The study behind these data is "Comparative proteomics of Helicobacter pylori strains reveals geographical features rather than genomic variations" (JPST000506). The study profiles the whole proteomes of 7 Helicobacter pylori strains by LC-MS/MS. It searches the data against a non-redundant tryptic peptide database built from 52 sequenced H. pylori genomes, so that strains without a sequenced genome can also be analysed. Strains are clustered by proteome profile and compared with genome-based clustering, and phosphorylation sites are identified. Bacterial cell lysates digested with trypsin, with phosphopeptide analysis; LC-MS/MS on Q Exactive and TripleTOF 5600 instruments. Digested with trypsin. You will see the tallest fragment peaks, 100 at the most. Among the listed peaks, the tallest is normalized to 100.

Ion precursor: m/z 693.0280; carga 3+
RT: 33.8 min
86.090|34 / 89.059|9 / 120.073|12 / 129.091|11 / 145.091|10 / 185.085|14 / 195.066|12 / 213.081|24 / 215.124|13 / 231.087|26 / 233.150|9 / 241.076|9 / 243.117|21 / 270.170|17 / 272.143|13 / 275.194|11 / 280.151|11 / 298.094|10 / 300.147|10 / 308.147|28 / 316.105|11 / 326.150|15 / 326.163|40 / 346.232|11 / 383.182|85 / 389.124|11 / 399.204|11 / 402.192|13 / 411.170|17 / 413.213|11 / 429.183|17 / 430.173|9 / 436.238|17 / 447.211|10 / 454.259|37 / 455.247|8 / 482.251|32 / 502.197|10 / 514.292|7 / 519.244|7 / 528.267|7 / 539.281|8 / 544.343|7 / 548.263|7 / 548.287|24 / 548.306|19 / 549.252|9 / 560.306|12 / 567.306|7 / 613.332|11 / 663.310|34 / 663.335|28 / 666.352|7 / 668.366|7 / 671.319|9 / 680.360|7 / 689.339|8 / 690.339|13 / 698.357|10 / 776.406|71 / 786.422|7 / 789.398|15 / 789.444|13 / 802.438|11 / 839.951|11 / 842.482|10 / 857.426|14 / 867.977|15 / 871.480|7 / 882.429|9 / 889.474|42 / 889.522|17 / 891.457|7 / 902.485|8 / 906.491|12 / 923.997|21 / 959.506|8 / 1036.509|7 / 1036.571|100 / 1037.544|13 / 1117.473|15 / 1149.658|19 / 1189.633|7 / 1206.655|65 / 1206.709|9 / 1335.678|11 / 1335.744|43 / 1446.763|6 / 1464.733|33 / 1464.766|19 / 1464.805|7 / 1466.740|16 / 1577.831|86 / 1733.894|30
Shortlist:
- ETLGVIEEGLFLLDSDAKK (0.99)
Mods: none | Chemical formula: C93H153N21O32 | Calculated monoisotopic mass: 2076.0991 Da | Error: -17.7 ppm | Explained intensity: 22% | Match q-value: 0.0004 | Precursor neutral mass: 2076.062 Da
Fragment matches:
y5	548.306
y6	663.335
y12++	668.366
y7	776.406
y8-H2O	871.480
y9	1036.571
y10	1149.658
y11-NH3	1189.633
y13-H2O	1446.763
y13	1464.766
y14	1577.831